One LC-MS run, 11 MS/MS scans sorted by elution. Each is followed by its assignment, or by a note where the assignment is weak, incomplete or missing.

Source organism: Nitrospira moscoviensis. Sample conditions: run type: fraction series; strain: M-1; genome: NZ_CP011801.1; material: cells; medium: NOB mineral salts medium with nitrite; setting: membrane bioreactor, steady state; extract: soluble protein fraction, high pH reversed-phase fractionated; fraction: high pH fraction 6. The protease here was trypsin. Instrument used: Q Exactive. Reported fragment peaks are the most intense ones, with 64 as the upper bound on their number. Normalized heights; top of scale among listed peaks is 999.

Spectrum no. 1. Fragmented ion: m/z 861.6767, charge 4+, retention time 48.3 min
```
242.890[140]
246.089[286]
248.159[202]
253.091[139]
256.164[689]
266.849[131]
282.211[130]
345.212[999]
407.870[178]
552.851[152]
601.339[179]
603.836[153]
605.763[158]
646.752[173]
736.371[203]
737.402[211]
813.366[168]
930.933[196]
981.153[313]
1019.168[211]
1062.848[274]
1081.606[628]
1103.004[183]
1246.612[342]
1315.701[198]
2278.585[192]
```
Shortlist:
* GVVM(+15.99)NPVDHPHGGGEGKSGQGNPHPVSPWGLPTK via the M+1 peak, probability 45%
Ion assignments: 248.159 = y2, 256.164 = b3, 345.212 = y3, 1081.606 = y10, 1315.701 = y12

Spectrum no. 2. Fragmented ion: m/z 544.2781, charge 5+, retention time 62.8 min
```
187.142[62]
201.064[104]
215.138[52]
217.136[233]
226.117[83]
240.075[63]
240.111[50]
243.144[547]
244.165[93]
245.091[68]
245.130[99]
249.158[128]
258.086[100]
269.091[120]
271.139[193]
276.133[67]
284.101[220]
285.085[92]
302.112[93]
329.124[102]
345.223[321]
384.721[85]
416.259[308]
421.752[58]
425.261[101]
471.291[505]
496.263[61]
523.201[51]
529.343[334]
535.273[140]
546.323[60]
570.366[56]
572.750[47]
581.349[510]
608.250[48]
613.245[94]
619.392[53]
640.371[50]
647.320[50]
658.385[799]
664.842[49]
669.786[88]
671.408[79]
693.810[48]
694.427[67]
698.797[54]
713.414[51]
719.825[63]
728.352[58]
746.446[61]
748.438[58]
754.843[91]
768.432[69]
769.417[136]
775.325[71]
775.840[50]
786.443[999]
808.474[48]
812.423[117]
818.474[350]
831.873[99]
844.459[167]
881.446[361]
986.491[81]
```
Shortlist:
* IYQDAHGETHADVAATLNNLGVLHR via the M+2 peak, probability 80%
Ion assignments: 249.158 = a2, 425.261 = y3, 581.349 = y5, 669.786 = b12 2+, 694.427 = y6, 754.843 = b14 2+, 808.474 = y7, 831.873 = b16-H2O 2+

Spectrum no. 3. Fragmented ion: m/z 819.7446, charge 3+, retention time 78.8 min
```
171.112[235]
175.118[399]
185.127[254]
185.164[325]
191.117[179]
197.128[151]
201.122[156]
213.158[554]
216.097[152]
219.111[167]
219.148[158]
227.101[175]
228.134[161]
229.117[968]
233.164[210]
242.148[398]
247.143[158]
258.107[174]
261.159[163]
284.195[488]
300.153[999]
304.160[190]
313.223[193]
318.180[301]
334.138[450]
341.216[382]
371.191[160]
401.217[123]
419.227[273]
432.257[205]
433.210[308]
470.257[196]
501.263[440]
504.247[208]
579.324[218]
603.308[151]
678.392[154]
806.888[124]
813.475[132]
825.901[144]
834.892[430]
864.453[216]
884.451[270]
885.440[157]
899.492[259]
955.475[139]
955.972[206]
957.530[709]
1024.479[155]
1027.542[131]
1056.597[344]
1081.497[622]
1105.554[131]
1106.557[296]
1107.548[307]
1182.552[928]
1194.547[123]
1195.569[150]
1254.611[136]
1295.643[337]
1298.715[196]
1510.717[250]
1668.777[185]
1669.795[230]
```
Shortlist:
* IDAFVAAVGTGGTITGC(+57.02)GEVFKER via the M+2 peak, probability 99%
Ion assignments: 175.118 = y1, 201.122 = a2, 216.097 = internal GTG, 228.134 = internal AVG, 229.117 = b2, 242.148 = internal VAA, 300.153 = b3, 304.160 = y2, 318.180 = internal AFV, 334.138 = internal DAF, 341.216 = internal VAAV, 432.257 = y3, 579.324 = y4, 678.392 = y5, 825.901 = y16-H2O 2+, 834.892 = y16 2+, 864.453 = y7, 884.451 = y17 2+, 955.475 = y19 2+, 955.972 = y19 2+ isotope, 1024.479 = y8, 1081.497 = y9, 1105.554 = y22-NH3 2+, 1182.552 = y10, 1295.643 = y11, 1510.717 = y14, 1668.777 = y16

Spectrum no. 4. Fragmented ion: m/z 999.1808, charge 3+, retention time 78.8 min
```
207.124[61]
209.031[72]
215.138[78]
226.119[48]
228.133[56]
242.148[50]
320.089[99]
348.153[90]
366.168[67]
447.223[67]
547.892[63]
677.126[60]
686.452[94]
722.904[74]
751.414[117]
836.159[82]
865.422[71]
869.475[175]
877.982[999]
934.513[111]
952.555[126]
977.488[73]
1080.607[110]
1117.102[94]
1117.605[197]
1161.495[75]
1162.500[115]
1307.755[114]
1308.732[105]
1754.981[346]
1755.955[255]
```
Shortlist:
* LTN(+0.98)GM(+15.99)EVTTYIPGVGHNLQEHSIVLVR via the M+1 peak, probability 85%
* LTNGM(+15.99)EVTTYIPGVGHNLQEHSIVLVR via the M+2 peak, probability 5%
The 1 Da shift has two readings: isotope or deamidation.
Ion assignments, taking the likeliest candidate: 215.138 = b2, 228.133 = internal NL, 242.148 = internal LQ, 320.089 = internal N(+0.98)GM(+15.99), 686.452 = y6, 722.904 = y12 2+, 751.414 = y13 2+, 869.475 = y16-NH3 2+, 877.982 = y16 2+, 934.513 = y17 2+, 952.555 = y8, 1080.607 = y9, 1117.102 = y20 2+, 1117.605 = y20 2+ isotope, 1307.755 = y11, 1754.981 = y16

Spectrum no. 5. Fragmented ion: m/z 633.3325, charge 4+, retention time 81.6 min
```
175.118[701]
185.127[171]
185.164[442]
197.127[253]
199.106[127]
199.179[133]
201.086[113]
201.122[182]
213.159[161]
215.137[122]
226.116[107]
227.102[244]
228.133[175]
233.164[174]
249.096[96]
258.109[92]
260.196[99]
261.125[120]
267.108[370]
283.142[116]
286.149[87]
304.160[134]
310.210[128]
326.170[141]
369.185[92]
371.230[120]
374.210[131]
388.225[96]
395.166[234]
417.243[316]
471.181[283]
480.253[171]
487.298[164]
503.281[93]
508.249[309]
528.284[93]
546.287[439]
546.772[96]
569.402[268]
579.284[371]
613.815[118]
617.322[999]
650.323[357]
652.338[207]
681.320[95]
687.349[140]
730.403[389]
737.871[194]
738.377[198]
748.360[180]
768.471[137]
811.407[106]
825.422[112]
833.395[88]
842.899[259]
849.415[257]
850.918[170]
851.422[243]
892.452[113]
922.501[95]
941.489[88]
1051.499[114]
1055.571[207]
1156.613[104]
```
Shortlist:
* HEGAIAAPTAGLHFTPEVLAELER via the M+1 peak, probability 99%
Ion assignments: 175.118 = y1, 185.127 = internal AI, 185.164 = internal VL-CO, 199.106 = internal PT, 201.086 = internal AE, 213.159 = internal VL, 227.102 = internal PE, 249.096 = b2-H2O, 258.109 = internal EGA, 267.108 = b2, 286.149 = y2-H2O, 304.160 = y2, 326.170 = internal PEV, 395.166 = b4, 417.243 = y3, 480.253 = a5, 508.249 = b5, 528.284 = y9 2+, 546.287 = y4, 579.284 = b6, 613.815 = b13 2+, 617.322 = y5, 650.323 = b7, 652.338 = y11 2+, 687.349 = b14 2+, 730.403 = y6, 737.871 = b15 2+, 738.377 = b15 2+ isotope, 850.918 = b17 2+, 851.422 = b17 2+ isotope, 941.489 = y8-NH3, 1055.571 = y9, 1156.613 = y10

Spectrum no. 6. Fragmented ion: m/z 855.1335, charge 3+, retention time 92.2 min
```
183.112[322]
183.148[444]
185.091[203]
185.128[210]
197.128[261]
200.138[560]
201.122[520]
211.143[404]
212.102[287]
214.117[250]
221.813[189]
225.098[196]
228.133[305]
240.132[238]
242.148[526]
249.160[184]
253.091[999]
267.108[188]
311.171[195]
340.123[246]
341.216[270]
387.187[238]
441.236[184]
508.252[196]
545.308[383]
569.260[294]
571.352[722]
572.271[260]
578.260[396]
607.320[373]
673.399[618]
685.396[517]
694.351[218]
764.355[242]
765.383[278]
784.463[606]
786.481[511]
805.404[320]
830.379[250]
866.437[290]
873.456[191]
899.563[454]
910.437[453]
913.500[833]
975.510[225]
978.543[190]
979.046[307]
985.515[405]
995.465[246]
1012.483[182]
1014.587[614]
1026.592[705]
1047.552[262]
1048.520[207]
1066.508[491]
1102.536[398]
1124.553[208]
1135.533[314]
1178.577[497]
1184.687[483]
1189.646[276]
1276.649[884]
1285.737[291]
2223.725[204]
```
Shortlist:
* IQVEHPITEMVTGIDLIKEQIR via the M+1 peak, probability 99%
Ion assignments: 242.148 = b2, 341.216 = b3, 387.187 = internal TGID, 441.236 = internal PITE, 545.308 = y4, 572.271 = internal PITEM, 607.320 = b5, 673.399 = y5, 786.481 = y6, 899.563 = y7, 978.543 = y17 2+, 979.046 = y17 2+ isotope, 1014.587 = y8, 1047.552 = b9, 1178.577 = b10, 1184.687 = y10, 1285.737 = y11

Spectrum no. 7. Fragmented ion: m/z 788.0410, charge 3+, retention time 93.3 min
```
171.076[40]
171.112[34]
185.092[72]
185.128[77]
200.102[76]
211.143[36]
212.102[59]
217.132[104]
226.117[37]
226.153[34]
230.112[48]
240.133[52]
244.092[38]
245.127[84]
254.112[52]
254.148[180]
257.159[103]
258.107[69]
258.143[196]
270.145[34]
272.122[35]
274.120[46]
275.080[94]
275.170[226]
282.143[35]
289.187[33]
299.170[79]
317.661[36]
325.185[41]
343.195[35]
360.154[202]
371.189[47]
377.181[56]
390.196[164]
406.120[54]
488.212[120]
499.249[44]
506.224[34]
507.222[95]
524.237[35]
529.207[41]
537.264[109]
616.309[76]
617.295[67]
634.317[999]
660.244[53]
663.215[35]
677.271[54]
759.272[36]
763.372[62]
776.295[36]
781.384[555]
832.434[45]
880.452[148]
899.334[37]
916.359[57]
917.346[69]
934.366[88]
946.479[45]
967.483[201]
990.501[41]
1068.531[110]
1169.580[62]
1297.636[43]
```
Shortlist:
* GTIC(+57.02)NM(+15.99)GAELGATTSVFPFDQK via the M+2 peak, probability 85%
Ion assignments: 171.112 = internal LG, 212.102 = internal GAT-H2O, 217.132 = internal FP-CO, 230.112 = internal GAT, 244.092 = internal DQ, 245.127 = internal FP, 254.148 = b3-H2O, 257.159 = y2-H2O, 258.107 = internal GAE, 258.143 = y2-NH3, 274.120 = internal IC(+57.02), 275.080 = internal C(+57.02)N, 275.170 = y2, 317.661 = y5 2+, 343.195 = internal LGAT, 360.154 = internal PFD, 371.189 = internal GAEL, 390.196 = y3, 488.212 = internal PFDQ, 507.222 = internal FPFD, 529.207 = b5-NH3, 537.264 = y4, 616.309 = y5-H2O, 617.295 = y5-NH3, 634.317 = y5, 763.372 = y6-H2O, 781.384 = y6, 880.452 = y7, 967.483 = y8, 1068.531 = y9, 1169.580 = y10, 1297.636 = y12

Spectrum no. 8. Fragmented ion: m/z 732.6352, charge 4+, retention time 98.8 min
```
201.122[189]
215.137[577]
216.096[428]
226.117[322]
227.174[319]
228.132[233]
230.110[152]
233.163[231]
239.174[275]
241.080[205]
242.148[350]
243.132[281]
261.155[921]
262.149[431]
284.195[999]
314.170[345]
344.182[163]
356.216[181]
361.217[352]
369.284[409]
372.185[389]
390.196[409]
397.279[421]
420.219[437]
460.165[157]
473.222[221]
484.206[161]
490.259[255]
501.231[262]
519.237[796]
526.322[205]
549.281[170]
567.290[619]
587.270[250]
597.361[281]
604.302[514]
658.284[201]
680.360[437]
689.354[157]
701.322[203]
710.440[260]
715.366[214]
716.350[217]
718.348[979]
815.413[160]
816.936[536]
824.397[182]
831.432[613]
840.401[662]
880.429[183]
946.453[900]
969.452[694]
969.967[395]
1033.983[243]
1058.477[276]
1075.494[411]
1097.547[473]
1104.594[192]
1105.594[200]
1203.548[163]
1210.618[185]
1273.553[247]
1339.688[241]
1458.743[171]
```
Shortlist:
* IGLILEAIAEKEGLSVSQEDLNNEVSR via the M+1 peak, probability 90%
Ion assignments: 262.149 = y2, 284.195 = b3, 314.170 = internal LEA, 356.216 = internal ILE, 361.217 = y3, 369.284 = a4, 397.279 = b4, 460.165 = internal SQED, 490.259 = y4, 587.270 = y5-NH3, 604.302 = y5, 701.322 = y6-NH3, 710.440 = b7, 718.348 = y6, 831.432 = y7, 946.453 = y8, 1058.477 = y9-NH3, 1075.494 = y9, 1203.548 = y10, 1210.618 = b23-NH3 2+, 1273.553 = y11-NH3

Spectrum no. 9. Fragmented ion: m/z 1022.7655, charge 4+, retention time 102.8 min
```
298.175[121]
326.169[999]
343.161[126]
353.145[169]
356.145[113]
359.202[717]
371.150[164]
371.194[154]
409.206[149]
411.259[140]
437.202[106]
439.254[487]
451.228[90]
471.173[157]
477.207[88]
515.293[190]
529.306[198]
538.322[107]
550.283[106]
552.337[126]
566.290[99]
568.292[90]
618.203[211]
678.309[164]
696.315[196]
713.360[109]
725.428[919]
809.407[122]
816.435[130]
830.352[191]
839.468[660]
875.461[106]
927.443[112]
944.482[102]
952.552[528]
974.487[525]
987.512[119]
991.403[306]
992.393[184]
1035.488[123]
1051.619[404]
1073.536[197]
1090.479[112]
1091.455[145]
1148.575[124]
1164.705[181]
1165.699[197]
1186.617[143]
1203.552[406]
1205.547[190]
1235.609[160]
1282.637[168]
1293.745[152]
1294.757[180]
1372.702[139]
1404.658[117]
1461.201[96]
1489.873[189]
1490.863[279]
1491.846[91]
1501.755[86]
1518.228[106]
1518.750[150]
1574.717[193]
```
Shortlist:
* LMIQEPDILLLDEPTNHLDAESVQWLEQHLQQYK via the M+1 peak, probability 90%
Ion assignments: 566.290 = y4, 816.435 = y6, 944.482 = y7, 1073.536 = y8, 1186.617 = y9, 1235.609 = b22-H2O 2+, 1282.637 = y21 2+, 1372.702 = y10, 1404.658 = y23 2+, 1461.201 = y24 2+

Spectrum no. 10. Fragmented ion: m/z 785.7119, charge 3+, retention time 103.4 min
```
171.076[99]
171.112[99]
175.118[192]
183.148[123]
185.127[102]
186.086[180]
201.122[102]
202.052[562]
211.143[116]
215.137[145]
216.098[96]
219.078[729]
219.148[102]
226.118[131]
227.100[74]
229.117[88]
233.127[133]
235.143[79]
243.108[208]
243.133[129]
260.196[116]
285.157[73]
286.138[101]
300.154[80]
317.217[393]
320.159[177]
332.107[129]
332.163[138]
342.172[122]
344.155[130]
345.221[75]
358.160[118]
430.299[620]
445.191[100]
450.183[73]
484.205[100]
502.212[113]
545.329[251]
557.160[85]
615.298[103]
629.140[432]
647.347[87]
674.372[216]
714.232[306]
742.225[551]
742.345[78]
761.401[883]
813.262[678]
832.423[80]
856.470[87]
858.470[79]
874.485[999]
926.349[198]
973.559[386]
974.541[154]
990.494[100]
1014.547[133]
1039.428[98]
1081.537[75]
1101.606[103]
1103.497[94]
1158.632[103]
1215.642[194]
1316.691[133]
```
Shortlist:
* AM(+15.99)LEDIAILTGGQVISEDLGIK plus an iron(III) ion in place of three protons (+52.911 Da), site not determined, probability 90%
Ion assignments: 171.112 = internal LG, 185.127 = internal IA, 186.086 = internal GQ, 201.122 = internal IS, 215.137 = internal LT, 216.098 = internal TGG, 219.078 = b2, 229.117 = internal DI, 243.108 = internal GGQ, 260.196 = y2, 285.157 = internal GQV, 286.138 = internal DLG, 300.154 = internal DIA, 317.217 = y3, 332.107 = internal SED, 332.163 = b3, 344.155 = internal TGGQ, 358.160 = internal EDL, 430.299 = y4, 445.191 = internal ISED, 545.329 = y5, 629.140 = b5, 674.372 = y6, 714.232 = a6, 742.225 = b6, 761.401 = y7, 813.262 = b7, 856.470 = y8-H2O, 874.485 = y8, 926.349 = b8, 973.559 = y9, 1039.428 = b9, 1101.606 = y10, 1158.632 = y11, 1215.642 = y12, 1316.691 = y13

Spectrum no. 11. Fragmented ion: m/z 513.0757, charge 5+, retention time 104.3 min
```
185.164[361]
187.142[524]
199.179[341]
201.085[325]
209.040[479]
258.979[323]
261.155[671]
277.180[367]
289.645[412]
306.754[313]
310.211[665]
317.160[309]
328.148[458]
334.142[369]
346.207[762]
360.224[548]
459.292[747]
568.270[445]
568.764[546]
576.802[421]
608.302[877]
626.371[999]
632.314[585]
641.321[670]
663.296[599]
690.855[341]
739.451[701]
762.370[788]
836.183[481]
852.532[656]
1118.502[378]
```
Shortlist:
* MGKPLVIIAEEVEGEALATLVVNK + a calcium ion in place of two protons (+37.947 Da) (site open), probability 40%
Ion assignments: 201.085 = internal AE, 261.155 = y2, 310.211 = internal PLV, 317.160 = b3, 360.224 = y3, 459.292 = y4, 576.802 = y11 2+, 626.371 = b6, 632.314 = y12-H2O 2+, 641.321 = y12 2+, 690.855 = y13 2+, 739.451 = b7, 852.532 = b8